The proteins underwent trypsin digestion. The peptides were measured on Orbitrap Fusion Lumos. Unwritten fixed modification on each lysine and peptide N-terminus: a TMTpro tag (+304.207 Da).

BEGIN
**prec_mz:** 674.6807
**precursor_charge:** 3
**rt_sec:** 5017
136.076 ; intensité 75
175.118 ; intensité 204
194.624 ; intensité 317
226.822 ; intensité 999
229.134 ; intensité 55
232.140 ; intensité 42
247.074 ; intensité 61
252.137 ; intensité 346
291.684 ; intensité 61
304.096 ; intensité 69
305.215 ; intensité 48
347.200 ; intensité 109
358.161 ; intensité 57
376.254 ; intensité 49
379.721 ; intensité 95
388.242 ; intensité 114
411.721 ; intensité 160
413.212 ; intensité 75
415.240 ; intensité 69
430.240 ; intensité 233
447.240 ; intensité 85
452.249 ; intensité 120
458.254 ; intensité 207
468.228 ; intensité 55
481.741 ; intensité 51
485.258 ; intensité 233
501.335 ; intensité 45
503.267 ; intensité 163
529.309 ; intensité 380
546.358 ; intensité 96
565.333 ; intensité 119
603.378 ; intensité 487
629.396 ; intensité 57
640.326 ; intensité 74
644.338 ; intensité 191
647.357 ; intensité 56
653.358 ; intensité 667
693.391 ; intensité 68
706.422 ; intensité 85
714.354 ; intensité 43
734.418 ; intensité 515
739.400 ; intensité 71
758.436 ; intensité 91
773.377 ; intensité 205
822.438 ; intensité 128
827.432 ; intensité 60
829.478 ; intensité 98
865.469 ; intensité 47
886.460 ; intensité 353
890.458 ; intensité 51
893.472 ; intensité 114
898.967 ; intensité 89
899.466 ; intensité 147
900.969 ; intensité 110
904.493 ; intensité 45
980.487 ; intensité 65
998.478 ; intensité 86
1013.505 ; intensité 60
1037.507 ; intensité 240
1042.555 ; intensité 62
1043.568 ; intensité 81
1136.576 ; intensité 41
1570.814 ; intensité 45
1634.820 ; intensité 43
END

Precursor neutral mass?
2021.020 Da, i.e. (m/z − 1.00728) × 3.

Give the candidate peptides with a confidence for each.
AGLGMMDGVLEN[+0.9840]VPSAR
Chance of being right: 0.99
Runners-up: none found

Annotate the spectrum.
{"175.118": "y1", "304.096": "int(MDG)", "305.215": "intact tag", "358.161": "int(LEN[+0.9840])", "376.254": "b1", "413.212": "y4-NH3", "430.240": "y4", "529.309": "y5", "546.358": "b3", "603.378": "b4", "644.338": "y6", "706.422": "a5", "734.418": "b5", "773.377": "y7", "865.469": "b6", "886.460": "y8", "980.487": "b7", "1037.507": "b8", "1042.555": "y10", "1136.576": "b9"}

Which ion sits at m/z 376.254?
The peak at m/z 376.254 comes from b1, that is, the first residue (A), charge 1+.

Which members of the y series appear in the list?
y1, y4, y5, y6, y7, y8 and y10.

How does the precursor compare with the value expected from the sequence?
The deviation from the calculated m/z of 674.6822 is -2.2 ppm.

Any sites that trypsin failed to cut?
None present.